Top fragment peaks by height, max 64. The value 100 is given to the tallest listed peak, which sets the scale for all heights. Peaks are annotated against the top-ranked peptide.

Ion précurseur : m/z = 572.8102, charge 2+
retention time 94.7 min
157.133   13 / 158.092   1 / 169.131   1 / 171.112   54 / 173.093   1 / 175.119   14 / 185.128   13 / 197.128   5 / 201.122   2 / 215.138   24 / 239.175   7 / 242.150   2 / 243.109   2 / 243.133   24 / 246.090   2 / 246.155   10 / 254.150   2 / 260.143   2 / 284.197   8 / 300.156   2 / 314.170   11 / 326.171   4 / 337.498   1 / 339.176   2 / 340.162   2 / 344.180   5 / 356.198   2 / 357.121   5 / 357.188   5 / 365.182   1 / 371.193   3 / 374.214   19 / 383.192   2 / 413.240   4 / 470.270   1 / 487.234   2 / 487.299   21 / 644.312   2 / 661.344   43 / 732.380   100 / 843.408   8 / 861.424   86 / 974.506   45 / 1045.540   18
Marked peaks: 175.119 -> y1; 246.155 -> y2; 374.214 -> y3; 487.299 -> y4; 661.344 -> y5; 732.380 -> y6; 861.424 -> y7; 974.506 -> y8; 1045.540 -> y9; 171.112 -> b2; 284.197 -> b3; 413.240 -> b4; 158.092 -> y1-NH3; 357.188 -> y3-NH3; 470.270 -> y4-NH3; 644.312 -> y5-NH3; 843.408 -> y7-H2O; 157.133 -> AL-CO internal; 185.128 -> AL internal; 215.138 -> LE-CO internal; 242.150 -> IQ internal; 243.133 -> LE internal; 246.090 -> AC[+71.0371] internal; 314.170 -> ALE internal; 487.234 -> AC[+71.0371]IQ internal
Best match: VALEAC[+71.0371]IQAR, fairly high
Precursor error: -1.0 ppm
Intensity explained: 91%
Bonds covered: 9 of 9
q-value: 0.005

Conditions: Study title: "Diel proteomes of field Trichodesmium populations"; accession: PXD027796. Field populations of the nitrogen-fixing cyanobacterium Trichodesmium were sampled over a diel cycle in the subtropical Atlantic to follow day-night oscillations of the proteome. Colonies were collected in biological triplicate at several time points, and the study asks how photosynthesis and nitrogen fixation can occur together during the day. Protease for the digest: trypsin. Instrument used: Q Exactive HF.